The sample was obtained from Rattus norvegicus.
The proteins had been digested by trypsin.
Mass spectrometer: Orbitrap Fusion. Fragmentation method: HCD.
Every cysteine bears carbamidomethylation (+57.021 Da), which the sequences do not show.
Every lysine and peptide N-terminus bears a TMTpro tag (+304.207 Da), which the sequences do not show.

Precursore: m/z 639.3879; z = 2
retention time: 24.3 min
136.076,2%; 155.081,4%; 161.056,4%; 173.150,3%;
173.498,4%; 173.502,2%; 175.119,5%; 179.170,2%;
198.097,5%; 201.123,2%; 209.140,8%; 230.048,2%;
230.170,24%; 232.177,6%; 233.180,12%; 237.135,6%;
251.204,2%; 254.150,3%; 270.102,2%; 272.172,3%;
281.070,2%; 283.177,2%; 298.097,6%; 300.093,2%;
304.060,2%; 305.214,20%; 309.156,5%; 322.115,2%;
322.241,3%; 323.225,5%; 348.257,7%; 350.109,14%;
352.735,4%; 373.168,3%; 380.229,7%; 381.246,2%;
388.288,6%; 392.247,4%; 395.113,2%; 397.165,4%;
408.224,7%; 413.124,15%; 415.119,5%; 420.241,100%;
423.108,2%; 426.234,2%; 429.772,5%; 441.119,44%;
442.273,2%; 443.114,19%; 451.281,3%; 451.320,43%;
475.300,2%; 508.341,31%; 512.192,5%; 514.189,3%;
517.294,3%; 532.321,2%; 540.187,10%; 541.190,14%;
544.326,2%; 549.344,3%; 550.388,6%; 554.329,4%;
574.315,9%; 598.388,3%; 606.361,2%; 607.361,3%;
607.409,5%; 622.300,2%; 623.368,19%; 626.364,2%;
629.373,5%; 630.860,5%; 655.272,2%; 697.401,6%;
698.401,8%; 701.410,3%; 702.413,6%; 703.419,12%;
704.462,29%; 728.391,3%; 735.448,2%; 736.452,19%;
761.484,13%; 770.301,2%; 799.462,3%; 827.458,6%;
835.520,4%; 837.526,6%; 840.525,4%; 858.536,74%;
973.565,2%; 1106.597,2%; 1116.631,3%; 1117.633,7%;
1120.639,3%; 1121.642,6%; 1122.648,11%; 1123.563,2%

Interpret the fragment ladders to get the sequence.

Neutral precursor mass: 1276.761 Da, from m/z 639.3879 at charge 2+.

y series, read from the C-terminus, beginning at water plus a proton (19.018):
y1 451.320: +432.302 = K(+304.21)
y2 550.388: +99.068 = V
y3 607.409: +57.021 = G
y4 704.462: +97.053 = P
y5 761.484: +57.022 = G
y6 858.536: +97.052 = P
Taking the last y ion from MH+ leaves 419.23 = D with the terminal +304.21

b fragments, read from the N-terminus, starting with one proton (1.007):
b1 420.241: +419.234 = D with the terminal +304.21
b2 517.294: +97.053 = P
b3 574.315: +57.021 = G
b5 728.391: +154.076 = possibly G + P (order not shown)
b6 827.458: +99.067 = V
From the last b ion to the whole peptide (MH+ - H2O): 432.30 = K(+304.21)

Result: DPGPGVK, 1276.764 Da (calculated).

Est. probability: 0.99
Annotation: 254.150 is int PGV, 305.214 is intact tag, 309.156 is int PGPG, 352.735 is y4 2+, 381.246 is y5 2+, 392.247 is a1, 408.224 is int PGPGV, 420.241 is b1, 429.772 is y6 2+, 451.320 is y1, 517.294 is b2, 550.388 is y2, 574.315 is b3, 607.409 is y3, 704.462 is y4, 728.391 is b5, 761.484 is y5, 799.462 is a6, 827.458 is b6, 858.536 is y6